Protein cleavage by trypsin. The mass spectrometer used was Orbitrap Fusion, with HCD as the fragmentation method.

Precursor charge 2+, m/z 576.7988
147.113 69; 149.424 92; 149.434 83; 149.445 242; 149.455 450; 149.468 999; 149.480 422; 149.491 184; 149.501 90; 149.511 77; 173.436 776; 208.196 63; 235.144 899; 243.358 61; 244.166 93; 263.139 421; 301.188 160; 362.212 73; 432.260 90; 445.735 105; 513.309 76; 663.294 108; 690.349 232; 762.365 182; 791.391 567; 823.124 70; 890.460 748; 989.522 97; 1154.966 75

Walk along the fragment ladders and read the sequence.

The precursor m/z of 576.7988 at charge 2+ translates to a neutral mass of 1151.583 Da.

y series | from C-terminus | start H2O + H+ (19.018):
y1 147.113: +128.095 = K
y3 432.260: +285.147 = perhaps E + R, or V + W (order unknown)
y5 690.349: +258.089 = a gap consistent with E + E
y6 791.391: +101.042 = T
y7 890.460: +99.069 = V
y8 989.522: +99.062 = V
The gap from the last y ion to the whole peptide (MH+) is 163.07, which corresponds to Y

Start at 1.007 (a proton) and follow the b series from the N-terminus:
b2 263.139: +262.132 = perhaps V + Y (order unknown)
b3 362.212: +99.073 = V

Putting the steps together: YVVT{258.089}{285.147}K. This is not a full sequence.

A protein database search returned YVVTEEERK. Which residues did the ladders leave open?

258.089 Da is EE, whose residues add up to 258.085.
285.147 Da is ER, whose residues add up to 285.144.
Its calculated mass is 1151.582 Da, and the precursor gives 1151.583.

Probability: 99%
Ion assignments: 147.113: y1; 235.144: a2; 263.139: b2; 362.212: b3; 432.260: y3; 445.735: y7^2; 690.349: y5; 791.391: y6; 890.460: y7; 989.522: y8